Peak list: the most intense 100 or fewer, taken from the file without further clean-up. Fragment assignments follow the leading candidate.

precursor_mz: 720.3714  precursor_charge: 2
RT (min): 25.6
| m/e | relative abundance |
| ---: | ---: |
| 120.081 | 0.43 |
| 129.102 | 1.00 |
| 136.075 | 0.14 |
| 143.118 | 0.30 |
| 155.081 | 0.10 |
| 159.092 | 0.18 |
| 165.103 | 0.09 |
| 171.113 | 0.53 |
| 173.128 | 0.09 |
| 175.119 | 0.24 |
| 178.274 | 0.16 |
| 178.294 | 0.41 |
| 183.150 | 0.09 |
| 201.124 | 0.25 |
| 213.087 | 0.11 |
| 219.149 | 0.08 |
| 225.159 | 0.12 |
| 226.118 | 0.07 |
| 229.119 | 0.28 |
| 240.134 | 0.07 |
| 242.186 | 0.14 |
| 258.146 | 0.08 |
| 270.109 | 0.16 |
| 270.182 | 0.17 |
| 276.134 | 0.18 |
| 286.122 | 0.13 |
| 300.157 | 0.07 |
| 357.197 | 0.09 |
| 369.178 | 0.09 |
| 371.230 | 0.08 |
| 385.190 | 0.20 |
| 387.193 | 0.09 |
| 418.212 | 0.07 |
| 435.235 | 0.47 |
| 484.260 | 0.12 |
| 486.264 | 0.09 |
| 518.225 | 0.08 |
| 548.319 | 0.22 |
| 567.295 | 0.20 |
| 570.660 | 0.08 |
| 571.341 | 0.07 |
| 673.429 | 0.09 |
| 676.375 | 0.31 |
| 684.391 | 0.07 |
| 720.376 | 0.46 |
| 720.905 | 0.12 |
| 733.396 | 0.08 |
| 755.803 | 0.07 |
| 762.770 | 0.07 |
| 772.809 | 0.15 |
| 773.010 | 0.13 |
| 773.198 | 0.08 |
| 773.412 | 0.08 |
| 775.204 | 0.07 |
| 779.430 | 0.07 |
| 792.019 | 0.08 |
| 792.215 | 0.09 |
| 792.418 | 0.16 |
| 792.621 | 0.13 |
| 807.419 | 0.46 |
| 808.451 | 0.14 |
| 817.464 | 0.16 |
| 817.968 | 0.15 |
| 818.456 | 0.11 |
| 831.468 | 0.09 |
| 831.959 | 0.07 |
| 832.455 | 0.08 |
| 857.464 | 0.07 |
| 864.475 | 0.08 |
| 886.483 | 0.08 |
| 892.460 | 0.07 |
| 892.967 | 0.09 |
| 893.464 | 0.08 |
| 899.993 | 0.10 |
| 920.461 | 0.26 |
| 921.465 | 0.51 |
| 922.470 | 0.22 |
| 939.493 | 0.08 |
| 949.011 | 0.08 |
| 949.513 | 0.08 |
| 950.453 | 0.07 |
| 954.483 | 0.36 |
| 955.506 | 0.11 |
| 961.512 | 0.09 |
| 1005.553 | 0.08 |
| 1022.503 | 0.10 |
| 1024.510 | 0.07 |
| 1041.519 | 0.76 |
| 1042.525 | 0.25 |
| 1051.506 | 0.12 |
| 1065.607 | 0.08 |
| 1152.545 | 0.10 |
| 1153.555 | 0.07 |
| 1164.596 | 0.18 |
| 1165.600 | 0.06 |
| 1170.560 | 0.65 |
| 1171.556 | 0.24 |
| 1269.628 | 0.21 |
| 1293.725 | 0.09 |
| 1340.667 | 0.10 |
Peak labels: 175.12 y1, 435.24 y3, 548.32 y4, 676.38 y5, 807.42 y6, 954.48 y7, 1041.52 y8, 1170.56 y9, 1269.63 y10, 1340.67 y11, 171.11 b2, 270.18 b3, 418.21 y3-17, 1152.55 y9-18, 143.12 a2, 242.19 a3, 720.38 prec^2, 300.16 internal-AVE, 120.08 F immonium, 136.08 Y immonium, 1042.53 y8 iso1, 1153.56 y9-18 iso1, 1171.56 y9 iso1
Likeliest peptide: VAVESFMQLPYR
Posterior probability: 99%
Precursor error: +0.3 ppm | Matched intensity: 40% | Bonds covered: 10 of 11 | From protein: Putative ATP-dependent RNA helicase TDRD12 (Tdrd12, Q9CWU0) | Residues: 110-121 | Species: Mus musculus | Stretches of unproven order: P10-Y11

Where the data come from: Material from Mus musculus was analysed. The digestion used trypsin. For these measurements the instrument was LTQ Orbitrap Elite and fragmentation was done by HCD.